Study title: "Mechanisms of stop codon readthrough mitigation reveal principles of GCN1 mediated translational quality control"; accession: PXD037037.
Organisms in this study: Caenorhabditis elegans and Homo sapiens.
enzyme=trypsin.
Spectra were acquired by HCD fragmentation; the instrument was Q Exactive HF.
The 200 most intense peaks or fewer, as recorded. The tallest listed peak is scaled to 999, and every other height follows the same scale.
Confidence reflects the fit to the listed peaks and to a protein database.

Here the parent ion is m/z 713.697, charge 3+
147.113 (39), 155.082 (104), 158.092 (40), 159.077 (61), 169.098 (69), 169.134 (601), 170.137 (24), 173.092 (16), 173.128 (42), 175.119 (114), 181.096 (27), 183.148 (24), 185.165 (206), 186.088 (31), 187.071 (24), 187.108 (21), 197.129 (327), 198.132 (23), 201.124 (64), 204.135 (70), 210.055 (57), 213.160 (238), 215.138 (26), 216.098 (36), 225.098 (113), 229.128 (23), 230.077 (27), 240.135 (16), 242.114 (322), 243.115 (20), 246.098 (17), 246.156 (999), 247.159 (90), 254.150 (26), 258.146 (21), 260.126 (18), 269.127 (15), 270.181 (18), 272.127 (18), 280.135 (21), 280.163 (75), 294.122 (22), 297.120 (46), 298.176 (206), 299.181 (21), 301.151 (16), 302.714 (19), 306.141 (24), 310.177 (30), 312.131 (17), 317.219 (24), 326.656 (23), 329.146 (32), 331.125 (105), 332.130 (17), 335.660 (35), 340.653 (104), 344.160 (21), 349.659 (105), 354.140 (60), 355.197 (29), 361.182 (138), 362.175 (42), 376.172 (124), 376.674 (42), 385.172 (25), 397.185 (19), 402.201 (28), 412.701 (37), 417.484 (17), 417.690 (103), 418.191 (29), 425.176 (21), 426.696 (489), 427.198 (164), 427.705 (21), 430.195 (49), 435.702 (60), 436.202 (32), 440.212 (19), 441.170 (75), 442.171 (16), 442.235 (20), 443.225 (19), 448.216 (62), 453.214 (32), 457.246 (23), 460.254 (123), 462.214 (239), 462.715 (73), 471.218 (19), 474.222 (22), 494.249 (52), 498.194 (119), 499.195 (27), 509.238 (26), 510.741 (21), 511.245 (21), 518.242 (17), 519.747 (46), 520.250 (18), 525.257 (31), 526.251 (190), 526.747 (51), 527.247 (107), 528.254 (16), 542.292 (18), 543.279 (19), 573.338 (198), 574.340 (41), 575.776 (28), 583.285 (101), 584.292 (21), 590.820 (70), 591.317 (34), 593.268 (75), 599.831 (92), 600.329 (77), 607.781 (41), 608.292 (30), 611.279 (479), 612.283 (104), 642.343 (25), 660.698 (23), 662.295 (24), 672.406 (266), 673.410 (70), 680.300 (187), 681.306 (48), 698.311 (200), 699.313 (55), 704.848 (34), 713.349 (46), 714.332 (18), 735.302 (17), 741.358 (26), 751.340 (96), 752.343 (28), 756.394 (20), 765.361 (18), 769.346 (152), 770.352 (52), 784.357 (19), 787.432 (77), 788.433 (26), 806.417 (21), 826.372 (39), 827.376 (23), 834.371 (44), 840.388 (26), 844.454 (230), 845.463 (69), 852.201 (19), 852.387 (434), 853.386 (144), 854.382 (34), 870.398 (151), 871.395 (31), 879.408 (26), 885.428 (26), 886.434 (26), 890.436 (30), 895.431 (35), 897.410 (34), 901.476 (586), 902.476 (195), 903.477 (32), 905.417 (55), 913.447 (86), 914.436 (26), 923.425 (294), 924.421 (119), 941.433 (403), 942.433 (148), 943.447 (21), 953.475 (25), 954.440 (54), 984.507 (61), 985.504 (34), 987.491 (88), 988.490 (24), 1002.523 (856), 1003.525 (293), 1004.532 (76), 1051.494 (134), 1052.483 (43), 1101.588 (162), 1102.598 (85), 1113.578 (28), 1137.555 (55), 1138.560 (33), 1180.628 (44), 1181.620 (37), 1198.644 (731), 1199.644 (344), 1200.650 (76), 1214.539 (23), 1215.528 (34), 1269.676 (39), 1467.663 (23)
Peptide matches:
- HSSEGLSATAPVTGGDVLVDAR - secure, 99%
Modifications: none; Elemental formula: C89H147N27O34; Monoisotopic mass: 2138.0604 Da; Cleavages seen: 20 of 21; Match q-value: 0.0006; Protein: Omega-3 fatty acid desaturase fat-1 (fat-1, Q9NEQ0); Position in protein: 4-25; Taxon: Caenorhabditis elegans; Measured neutral mass: 2138.069 Da; Residues whose order the peaks leave open: H1-S2
Marked peaks: 246.156 -> y2, 1002.523 -> y10, 1198.644 -> y12, 169.134 -> int. PV-28, 901.476 -> y9, 426.696 -> b9-18(2+), 611.279 -> b6, 852.387 -> b9-18, 941.433 -> b10, 1199.644 -> y12 13C, 197.129 -> int. PV, 242.114 -> int. SAT-18, 923.425 -> b10-18, 1003.525 -> y10 13C, 672.406 -> y6, 462.214 -> b10-18(2+), 213.160 -> int. VL, 844.454 -> y8, 298.176 -> int. PVT, 185.165 -> int. VL-28, 698.311 -> b7, 573.338 -> y5, 902.476 -> y9 13C, 680.300 -> b7-18, 427.198 -> b9-18(2+) 13C, 1101.588 -> y11, 769.346 -> b8, 870.398 -> b9, 942.433 -> b10 13C, 853.386 -> b9-18 13C, 361.182 -> y3, 376.172 -> b8-18(2+), 460.254 -> y4, 498.194 -> b5, 924.421 -> b10-18 13C, 175.119 -> y1, 225.098 -> b2, 527.247 -> int. PVTGGD, 349.659 -> b7(2+), 331.125 -> int. TGGD, 155.082 -> int. AT-18, 340.653 -> b7-18(2+), 612.283 -> b6 13C, 583.285 -> a6, 751.340 -> b8-18, 599.831 -> y12(2+), 247.159 -> y2 13C, 1102.598 -> y11 13C, 600.329 -> y12(2+) 13C, 787.432 -> y7, 1200.650 -> y12 13C2, 1004.532 -> y10 13C2, 441.170 -> b4, 593.268 -> b6-18, 462.715 -> b10-18(2+) 13C, 590.820 -> y12-18(2+), 673.410 -> y6 13C, 169.098 -> int. AP, 845.463 -> y8 13C, 201.124 -> int. LS, 984.507 -> y10-18, 159.077 -> int. SA, 435.702 -> b9(2+), 699.313 -> b7 13C, 1137.555 -> b12, 770.352 -> b8 13C, 681.306 -> b7-18 13C, 519.747 -> b11(2+), 1180.628 -> y12-18, 376.674 -> b8-18(2+) 13C, 173.128 -> int. LS-28, 574.340 -> y5 13C, 158.092 -> y1-17, 1269.676 -> y13, 216.098 -> int. TGG, 591.317 -> y12-18(2+) 13C, 985.504 -> y10-18 13C, 1138.560 -> b12 13C, 436.202 -> b9(2+) 13C, 903.477 -> y9 13C2, 329.146 -> int. GGDV, 871.395 -> b9 13C, 355.197 -> int. PVTG, 752.343 -> b8-18 13C, 181.096 -> y3(2+), 230.077 -> int. GGD, 499.195 -> b5 13C, 741.358 -> a8, 788.433 -> y7 13C, 306.141 -> b6(2+), 187.071 -> int. EG, 170.137 -> int. PV-28 13C, 1467.663 -> b16, 198.132 -> int. PV 13C, 229.128 -> y2-17, 294.122 -> b3-18, 344.160 -> y3-17, 299.181 -> int. PVT 13C, 511.245 -> b11-18(2+) 13C, 584.292 -> a6 13C, 510.741 -> b11-18(2+), 258.146 -> int. GLS, 243.115 -> int. SAT-18 13C, 756.394 -> y16-17(2+), 471.218 -> b10(2+), 443.225 -> y4-17, 272.127 -> int. GDV, 542.292 -> y11-18(2+), 520.250 -> b11(2+) 13C, 260.126 -> int. SAT, 332.130 -> int. TGGD 13C, 312.131 -> b3, 528.254 -> int. PVTGGD 13C, 240.135 -> int. GLS-18, 173.092 -> int. AT, 442.171 -> b4 13C